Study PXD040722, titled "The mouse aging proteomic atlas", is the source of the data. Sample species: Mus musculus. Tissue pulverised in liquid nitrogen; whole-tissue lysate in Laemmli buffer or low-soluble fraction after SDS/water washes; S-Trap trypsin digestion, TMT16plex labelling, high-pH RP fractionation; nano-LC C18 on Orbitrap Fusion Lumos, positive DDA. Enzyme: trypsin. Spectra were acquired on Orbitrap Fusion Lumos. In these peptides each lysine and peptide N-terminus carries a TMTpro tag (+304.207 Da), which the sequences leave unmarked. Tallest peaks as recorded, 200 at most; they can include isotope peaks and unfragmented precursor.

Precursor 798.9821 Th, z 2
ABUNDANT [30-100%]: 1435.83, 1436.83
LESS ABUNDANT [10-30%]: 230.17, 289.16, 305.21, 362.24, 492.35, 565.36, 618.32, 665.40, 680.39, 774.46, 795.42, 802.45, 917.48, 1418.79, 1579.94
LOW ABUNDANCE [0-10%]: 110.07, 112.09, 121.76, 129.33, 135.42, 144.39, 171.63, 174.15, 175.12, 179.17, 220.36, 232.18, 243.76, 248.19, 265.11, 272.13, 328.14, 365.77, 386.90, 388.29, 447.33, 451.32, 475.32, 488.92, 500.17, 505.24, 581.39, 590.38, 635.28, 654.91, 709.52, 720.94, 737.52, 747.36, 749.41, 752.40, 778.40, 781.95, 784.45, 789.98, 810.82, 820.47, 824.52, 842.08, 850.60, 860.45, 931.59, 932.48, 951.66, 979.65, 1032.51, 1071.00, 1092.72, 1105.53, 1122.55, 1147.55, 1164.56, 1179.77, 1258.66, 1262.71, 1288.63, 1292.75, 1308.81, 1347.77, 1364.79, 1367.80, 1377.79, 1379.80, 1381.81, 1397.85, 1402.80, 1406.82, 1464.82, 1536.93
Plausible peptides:
#1 KLELSENR (99%)
Molecular formula: C57[13C]14H123N15[15N]4O21 | Backbone bonds with an ion: 7 of 7 | Observed mass: 1595.950 Da | Order not shown by the fragments: none
Fragment assignments: 112.09 immonium R-NH3, 175.12 y1, 272.13 y2-NH3, 289.16 y2, 305.21 intact tag, 505.24 y4, 590.38 b5²⁺, 618.32 y5, 654.91 b6²⁺, 709.52 a1, 737.52 b1, 747.36 y6, 789.98 precursor-H2O²⁺, 850.60 b2, 860.45 y7, 951.66 a3, 979.65 b3, 1092.72 b4, 1179.77 b5, 1308.81 b6